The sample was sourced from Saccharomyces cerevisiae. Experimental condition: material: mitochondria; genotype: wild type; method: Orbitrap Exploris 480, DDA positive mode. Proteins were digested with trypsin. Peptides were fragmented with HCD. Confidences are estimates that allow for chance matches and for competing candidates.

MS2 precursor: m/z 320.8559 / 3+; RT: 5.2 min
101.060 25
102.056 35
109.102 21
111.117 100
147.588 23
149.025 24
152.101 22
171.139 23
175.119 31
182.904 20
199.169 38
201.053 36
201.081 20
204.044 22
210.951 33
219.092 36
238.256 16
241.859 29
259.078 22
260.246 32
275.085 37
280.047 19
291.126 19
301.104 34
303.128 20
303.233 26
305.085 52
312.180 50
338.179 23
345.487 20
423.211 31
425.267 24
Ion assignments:
102.056  imm(E)
147.588  b2^2
175.119  y1
312.180  y2
423.211  b3
425.267  y3
Best candidate: RHELIHR
Confidence: good
Molecular formula: C41H69N17O10; Calculated monoisotopic mass: 959.5413 Da; Precursor error: +4.7 ppm; Matched intensity: 20%; Backbone bonds with an ion: 5 of 6; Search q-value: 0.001; Source protein: Malate dehydrogenase, mitochondrial (MDH1, P17505); Location: 217-223; Observed mass: 959.546 Da; Residues the ladder does not order: R1-H2